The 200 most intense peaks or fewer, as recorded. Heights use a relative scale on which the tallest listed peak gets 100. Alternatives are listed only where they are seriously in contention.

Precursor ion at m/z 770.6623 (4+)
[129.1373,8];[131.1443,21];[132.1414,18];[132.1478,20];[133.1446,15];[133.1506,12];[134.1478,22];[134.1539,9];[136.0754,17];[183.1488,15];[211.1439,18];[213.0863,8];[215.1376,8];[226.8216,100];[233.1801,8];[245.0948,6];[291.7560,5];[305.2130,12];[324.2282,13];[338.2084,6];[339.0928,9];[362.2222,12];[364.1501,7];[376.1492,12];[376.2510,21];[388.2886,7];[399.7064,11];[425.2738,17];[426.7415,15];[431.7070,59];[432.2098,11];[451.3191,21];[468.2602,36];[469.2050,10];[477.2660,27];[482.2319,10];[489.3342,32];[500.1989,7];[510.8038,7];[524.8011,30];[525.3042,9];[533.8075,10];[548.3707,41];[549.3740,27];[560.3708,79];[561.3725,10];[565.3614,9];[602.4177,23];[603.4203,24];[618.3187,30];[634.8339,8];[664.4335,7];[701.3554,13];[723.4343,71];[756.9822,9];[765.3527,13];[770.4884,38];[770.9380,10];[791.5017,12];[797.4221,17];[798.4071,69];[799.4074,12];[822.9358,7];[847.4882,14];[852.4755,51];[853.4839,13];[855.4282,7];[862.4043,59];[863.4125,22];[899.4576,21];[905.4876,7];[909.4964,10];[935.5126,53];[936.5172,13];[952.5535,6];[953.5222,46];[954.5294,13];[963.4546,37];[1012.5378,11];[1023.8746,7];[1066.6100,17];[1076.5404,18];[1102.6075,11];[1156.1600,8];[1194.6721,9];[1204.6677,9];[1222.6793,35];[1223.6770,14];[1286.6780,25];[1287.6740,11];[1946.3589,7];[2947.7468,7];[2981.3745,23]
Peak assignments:
y6 618.32
y7 +M(+15.99) 765.35
y8 +P 862.40
y8 2+ 431.71
y9 +T 963.45
y9 2+ 482.23
y10 +L 1076.54
y12 +PL 1286.68
b1 +(+304.21)-A 376.25
b2 +I 489.33
b3 +A 560.37
b4 +Y 723.43
b5 +E 852.48
b6 +T 953.52
b7 +I 1066.61
b8 +Q 1194.67
y7-CH4SO 701.36
y8-CH4SO 798.41
y8-CH4SO 2+ 399.71
y9-CH4SO 899.46
y10-CH4SO 1012.54
y12-CH4SO 1222.68
y12-H2O 2+ 634.83
b6-H2O 935.51
int(LP-CO) 183.15
int(LP) 211.14
int(TI) 215.14
int(PM(+15.99)) 245.09
int(LPL) 324.23
int(AYE) 364.15
int(PLLT) 425.27
immonium Y 136.08
tag ion 305.21
reporter 129.14
reporter 131.14
reporter 132.14
reporter 132.15
reporter 133.14
reporter 133.15
reporter 134.15
reporter 134.15
y8 2+ isotope 432.21
b3 isotope 561.37
y8-CH4SO isotope 799.41
b5 isotope 853.48
y8 isotope 863.41
b6-H2O isotope 936.52
b6 isotope 954.53
y12-CH4SO isotope 1223.68
y12 isotope 1287.67
Peptide call: (+304.21)-AIAYETIQLDNGSLPLLTPM(+15.99)SEVAGR
Reliability: secure
PTMs: a TMTpro tag on the N-terminus and oxidation on M20 | Mass error: -1.0 ppm | Organism: Bdellovibrio bacteriovorus | Residues whose order the peaks leave open: L9-L14, P15-L16, S21-R26

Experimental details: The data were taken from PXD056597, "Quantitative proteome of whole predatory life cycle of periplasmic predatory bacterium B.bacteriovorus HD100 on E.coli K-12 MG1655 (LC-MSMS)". The sample was obtained from Bdellovibrio bacteriovorus HD100. Experimental condition: strain: HD100 and K-12 MG1655; material: cell pellet; genotype: wild type; medium: Ca/HEPES buffer. Protease: trypsin. The experiment used Orbitrap Fusion Lumos as its mass spectrometer.